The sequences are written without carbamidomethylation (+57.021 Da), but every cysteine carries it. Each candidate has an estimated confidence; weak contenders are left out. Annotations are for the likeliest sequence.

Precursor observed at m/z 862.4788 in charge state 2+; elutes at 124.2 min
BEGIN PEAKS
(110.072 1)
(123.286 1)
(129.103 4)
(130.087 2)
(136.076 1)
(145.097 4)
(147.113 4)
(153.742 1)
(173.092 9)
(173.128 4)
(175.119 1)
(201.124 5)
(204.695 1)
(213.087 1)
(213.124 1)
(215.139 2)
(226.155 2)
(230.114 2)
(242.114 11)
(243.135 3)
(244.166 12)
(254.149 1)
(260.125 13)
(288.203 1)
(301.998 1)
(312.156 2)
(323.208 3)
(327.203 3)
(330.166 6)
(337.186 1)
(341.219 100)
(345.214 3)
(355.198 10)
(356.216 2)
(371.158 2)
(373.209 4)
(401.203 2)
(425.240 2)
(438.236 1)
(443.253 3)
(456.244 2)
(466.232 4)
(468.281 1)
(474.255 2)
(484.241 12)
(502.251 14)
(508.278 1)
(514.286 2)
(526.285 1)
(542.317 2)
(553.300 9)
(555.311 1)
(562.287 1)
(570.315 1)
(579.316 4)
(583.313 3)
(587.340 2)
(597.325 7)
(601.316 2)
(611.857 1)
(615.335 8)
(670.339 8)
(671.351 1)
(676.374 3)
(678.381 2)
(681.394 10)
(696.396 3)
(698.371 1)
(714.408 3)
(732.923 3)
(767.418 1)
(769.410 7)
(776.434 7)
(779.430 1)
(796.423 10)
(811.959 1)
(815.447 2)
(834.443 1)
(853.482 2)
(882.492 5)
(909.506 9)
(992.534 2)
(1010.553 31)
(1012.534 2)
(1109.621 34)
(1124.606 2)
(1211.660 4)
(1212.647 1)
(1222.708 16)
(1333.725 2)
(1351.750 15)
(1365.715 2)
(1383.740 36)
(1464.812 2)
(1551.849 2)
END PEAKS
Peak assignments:
147.113: y1
244.166: y2
341.219: y3
456.244: y4
553.300: y5
681.394: y6
796.423: y7
909.506: y8
1010.553: y9
1109.621: y10
555.311: y10++
1222.708: y11
611.857: y11++
1351.750: y12
676.374: y12++
732.923: y13++
776.434: y14++
811.959: y15++
173.092: b2
260.125: b3
373.209: b4
502.251: b5
615.335: b6
714.408: b7
815.447: b8
1383.740: b13
129.103: y1-H2O
130.087: y1-NH3
226.155: y2-H2O
323.208: y3-H2O
438.236: y4-H2O
992.534: y9-H2O
242.114: b3-H2O
355.198: b4-H2O
484.241: b5-H2O
597.325: b6-H2O
696.396: b7-H2O
145.097: a2
345.214: a4
474.255: a5
587.340: a6
173.128: int SI-CO
201.124: int SI
213.087: int PD
215.139: int TL
243.135: int IE
312.156: int SIE-H2O
330.166: int SIE
356.216: int IEI
401.203: int ASIE
443.253: int SIEI
Top candidate: TASIEIVTLDKPDPPK
Estimated probability: 0.99
Modifications: none
Chemical formula: C77H130N18O26
Monoisotopic mass: 1722.9404 Da
Error: +1.6 ppm
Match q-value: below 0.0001
Source protein: Titin (TTN, Q8WZ42)
Taxon: Homo sapiens

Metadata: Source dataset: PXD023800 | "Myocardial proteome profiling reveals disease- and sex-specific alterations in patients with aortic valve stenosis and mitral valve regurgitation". The sample analysed here came from Homo sapiens. Sample details: run type: pooled QC; method: Q Exactive HF-X, label-free data-dependent acquisition, unfractionated. The digest was prepared with trypsin. Tandem mass spectra were obtained by HCD.